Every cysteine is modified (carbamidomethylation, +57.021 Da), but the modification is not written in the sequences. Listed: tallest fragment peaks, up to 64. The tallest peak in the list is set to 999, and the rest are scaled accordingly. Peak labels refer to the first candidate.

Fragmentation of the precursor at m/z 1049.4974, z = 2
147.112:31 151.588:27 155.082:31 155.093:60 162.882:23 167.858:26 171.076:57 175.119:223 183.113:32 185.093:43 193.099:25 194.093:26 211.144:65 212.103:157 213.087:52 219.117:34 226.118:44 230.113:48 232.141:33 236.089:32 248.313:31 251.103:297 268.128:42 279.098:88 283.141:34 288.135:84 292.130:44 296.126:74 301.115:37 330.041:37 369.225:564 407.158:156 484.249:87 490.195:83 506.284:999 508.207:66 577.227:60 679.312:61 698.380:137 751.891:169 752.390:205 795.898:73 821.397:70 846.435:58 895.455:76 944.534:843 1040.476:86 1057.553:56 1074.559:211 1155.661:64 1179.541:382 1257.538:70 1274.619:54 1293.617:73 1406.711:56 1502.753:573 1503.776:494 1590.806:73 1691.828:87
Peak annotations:
y(1): 175.119
y(3): 369.225
y(4): 506.284
y(7): 821.397
y(11): 1293.617
y(12): 1406.711
y(13): 1503.776
y(13)^2: 752.390
y(14): 1590.806
y(14)^2: 795.898
y(15): 1691.828
y(15)^2: 846.435
b(2): 279.098
b(3): 407.158
b(4): 508.207
b(4)-18: 490.195
b(5)-18: 577.227
a(2): 251.103
p-18^2: 1040.476
internal-SP: 185.093
internal-PL: 211.144
internal-QT-18: 212.103
internal-QT: 230.113
internal-YQ: 292.130
What it could be: {"DYQTSPLLETQ(deam)AEDHPPR": "favoured", "DYQTSPLLETQAEDHPPR isolated at M+1": "outside chance"}
The extra dalton could be deamidation or an isotope peak.
Species: Homo sapiens
Neutral mass: 2096.980 Da

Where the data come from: The sample analysed here came from Homo sapiens. Sample details: material: colon mucosa biopsy; clinical group: rheumatoid arthritis, gastrointestinal healthy; method: label-free LC-MS/MS, Q Exactive Plus, positive DDA. Protease for the digest: trypsin. Fragmentation: HCD.